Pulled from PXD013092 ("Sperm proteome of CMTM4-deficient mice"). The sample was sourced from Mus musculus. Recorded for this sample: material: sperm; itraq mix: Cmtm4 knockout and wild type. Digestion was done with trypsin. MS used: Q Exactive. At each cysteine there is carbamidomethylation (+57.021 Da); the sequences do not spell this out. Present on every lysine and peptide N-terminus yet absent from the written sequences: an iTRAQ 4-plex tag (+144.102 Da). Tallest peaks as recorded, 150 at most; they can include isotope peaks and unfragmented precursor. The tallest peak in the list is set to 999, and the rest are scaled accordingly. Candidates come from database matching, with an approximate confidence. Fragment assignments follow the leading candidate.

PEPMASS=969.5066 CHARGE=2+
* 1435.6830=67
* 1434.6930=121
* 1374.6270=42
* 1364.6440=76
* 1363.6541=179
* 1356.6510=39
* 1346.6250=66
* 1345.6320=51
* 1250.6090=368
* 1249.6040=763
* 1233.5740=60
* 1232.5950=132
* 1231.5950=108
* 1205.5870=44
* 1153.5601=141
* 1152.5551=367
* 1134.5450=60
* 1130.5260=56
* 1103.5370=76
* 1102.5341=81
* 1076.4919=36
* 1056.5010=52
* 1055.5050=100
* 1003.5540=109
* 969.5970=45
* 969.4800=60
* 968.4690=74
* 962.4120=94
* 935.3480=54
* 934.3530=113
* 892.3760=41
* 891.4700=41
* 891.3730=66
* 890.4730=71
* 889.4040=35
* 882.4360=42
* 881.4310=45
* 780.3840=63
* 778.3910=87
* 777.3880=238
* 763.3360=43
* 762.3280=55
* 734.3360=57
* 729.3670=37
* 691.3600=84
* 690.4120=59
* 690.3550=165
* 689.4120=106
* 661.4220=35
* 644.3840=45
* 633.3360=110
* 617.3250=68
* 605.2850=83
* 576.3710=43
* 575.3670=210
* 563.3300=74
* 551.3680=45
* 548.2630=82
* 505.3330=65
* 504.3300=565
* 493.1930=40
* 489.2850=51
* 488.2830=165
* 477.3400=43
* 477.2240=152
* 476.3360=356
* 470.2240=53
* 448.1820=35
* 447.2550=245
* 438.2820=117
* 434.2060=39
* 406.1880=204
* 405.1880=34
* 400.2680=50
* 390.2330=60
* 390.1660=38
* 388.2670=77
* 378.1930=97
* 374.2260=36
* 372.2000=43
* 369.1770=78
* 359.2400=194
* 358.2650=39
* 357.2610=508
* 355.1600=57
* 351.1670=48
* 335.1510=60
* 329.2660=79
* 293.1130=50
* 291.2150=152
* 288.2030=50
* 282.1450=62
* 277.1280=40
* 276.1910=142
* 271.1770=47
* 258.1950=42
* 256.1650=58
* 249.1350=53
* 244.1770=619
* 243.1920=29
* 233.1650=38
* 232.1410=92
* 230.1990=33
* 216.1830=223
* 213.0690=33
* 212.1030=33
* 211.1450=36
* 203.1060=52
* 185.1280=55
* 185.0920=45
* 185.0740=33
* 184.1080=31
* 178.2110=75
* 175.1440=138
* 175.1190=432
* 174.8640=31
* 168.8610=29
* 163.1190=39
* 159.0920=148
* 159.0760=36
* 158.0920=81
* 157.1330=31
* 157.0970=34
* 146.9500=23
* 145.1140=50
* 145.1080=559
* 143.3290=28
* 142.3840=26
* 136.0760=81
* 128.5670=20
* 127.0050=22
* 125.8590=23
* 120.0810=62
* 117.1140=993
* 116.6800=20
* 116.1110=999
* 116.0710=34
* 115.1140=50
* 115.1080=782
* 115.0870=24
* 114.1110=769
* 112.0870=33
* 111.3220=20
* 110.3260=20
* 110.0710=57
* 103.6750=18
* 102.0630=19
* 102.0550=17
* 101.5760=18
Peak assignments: y1 +R at 175.1190; y2 +L at 288.2030; y3 +A at 359.2400; y4 +E at 488.2830; y5 +E at 617.3250; y6 +Y at 780.3840; y7 +T at 881.4310; y9 +SS at 1055.5050; y10 +P at 1152.5551; y11 +P at 1249.6040; y12 +N at 1363.6541; y13 +A at 1434.6930; b1 +V at 244.1770; b2 +L at 357.2610; b3 +F at 504.3300; b4 +A at 575.3670; b5 +N at 689.4120; y1-17 at 158.0920; y2-17 at 271.1770; y10-18 at 1134.5450; y11-18 at 1231.5950; y12-18 at 1345.6320; y12-17 at 1346.6250; a1 at 216.1830; a2 at 329.2660; a3 at 476.3360; internal PS-28 at 157.0970; internal AL-28 at 157.1330; internal NP-28 at 184.1080; internal PS at 185.0920; internal AL at 185.1280; internal NP at 212.1030; internal PPS at 282.1450; internal YE at 293.1130; internal PPSS at 369.1770; internal PPSST at 470.2240; internal YEEA at 493.1930; Imm-E at 102.0550; Imm-R-17 at 112.0870; Imm-F at 120.0810; Imm-Y at 136.0760; tag ion at 145.1080; reporter ion at 114.1110; reporter ion at 115.1080; reporter ion at 115.1140; reporter ion at 116.1110; reporter ion at 117.1140; b2 isotope at 358.2650; a3 isotope at 477.3400; y4 isotope at 489.2850; b3 isotope at 505.3330; b4 isotope at 576.3710; b5 isotope at 690.4120; y7 isotope at 882.4360; y9 isotope at 1056.5010; y10 isotope at 1153.5601; y11-18 isotope at 1232.5950; y11 isotope at 1250.6090
Putative peptide: VLFANPPSSTYEEALR 99%
Modified residues: only the fixed ones; Calculated mass: 1937.0016 Da; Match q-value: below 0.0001; Protein match: Regulator of microtubule dynamics protein 1 (Rmdn1, Q9DCV4); Location: 226-241; Protein's organism: Mus musculus; Measured neutral mass: 1936.999 Da